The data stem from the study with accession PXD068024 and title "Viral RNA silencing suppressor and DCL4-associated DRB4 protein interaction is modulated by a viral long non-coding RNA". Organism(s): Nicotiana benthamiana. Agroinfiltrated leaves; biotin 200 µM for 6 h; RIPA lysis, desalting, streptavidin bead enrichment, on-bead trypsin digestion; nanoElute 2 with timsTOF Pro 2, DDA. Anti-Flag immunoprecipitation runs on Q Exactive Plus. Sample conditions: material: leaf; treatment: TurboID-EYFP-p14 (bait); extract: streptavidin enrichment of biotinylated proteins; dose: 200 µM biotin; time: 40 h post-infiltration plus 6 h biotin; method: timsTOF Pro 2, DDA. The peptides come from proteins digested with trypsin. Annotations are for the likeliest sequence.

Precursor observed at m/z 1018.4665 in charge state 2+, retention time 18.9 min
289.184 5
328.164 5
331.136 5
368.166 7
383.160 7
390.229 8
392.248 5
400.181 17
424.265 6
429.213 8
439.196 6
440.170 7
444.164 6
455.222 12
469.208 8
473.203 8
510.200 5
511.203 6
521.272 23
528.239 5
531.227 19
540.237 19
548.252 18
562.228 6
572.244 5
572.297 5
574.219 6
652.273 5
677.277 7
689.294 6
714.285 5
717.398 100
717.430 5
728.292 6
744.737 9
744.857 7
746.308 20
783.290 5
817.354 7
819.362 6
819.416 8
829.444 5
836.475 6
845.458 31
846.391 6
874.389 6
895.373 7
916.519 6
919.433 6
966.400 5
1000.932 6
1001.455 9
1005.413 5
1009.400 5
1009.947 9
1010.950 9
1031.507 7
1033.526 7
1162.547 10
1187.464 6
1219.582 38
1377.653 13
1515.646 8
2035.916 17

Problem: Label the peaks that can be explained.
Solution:
y3 289.184
b4-NH3 383.160
y4 390.229
b4 400.181
internal PVMT 429.213
y5 521.272
b5 531.227
y7 717.398
b7-H2O 728.292
y15-NH3²⁺ 744.857
b7 746.308
b8 817.354
y8 845.458
b9 874.389
b10 1005.413
parent-NH3²⁺ 1009.947
y10 1031.507
y11 1162.547
y12 1219.582
y14 1377.653
b15 1515.646
parent 2035.916

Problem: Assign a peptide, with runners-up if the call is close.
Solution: AQEAMQSAGMDAQPVMTAAK
Estimated probability: 99%
Alternatives: none

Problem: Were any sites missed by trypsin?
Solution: Count: 0.

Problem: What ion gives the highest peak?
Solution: mz=717.398; ion=y7; description=the last 7 residues (PVMTAAK), charge 1+